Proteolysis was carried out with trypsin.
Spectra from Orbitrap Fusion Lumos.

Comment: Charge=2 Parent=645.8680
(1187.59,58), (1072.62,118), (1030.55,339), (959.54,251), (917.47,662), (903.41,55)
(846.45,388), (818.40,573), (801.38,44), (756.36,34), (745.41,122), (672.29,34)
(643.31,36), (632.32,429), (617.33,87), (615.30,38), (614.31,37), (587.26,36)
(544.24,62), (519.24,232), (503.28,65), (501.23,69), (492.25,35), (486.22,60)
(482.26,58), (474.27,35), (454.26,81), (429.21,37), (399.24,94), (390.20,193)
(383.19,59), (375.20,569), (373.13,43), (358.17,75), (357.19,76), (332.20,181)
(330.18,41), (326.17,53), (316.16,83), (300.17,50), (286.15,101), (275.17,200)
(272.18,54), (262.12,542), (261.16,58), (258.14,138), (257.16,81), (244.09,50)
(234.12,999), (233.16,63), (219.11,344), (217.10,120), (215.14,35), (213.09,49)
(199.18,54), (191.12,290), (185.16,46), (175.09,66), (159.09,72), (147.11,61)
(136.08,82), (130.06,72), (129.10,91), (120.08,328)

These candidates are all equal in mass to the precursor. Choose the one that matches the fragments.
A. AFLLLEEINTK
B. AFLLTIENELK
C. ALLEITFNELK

Answer: B

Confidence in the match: almost certain
Matched peaks: y1 (147.11); y4 (503.28); y5 (632.32); y6 (745.41); y7 (846.45); y8 (959.54); y9 (1072.62); b2 (219.11); b3 (332.20); y1-H2O (129.10); y5-H2O (614.31); a2 (191.12); int. IENE (486.22); F immonium (120.08)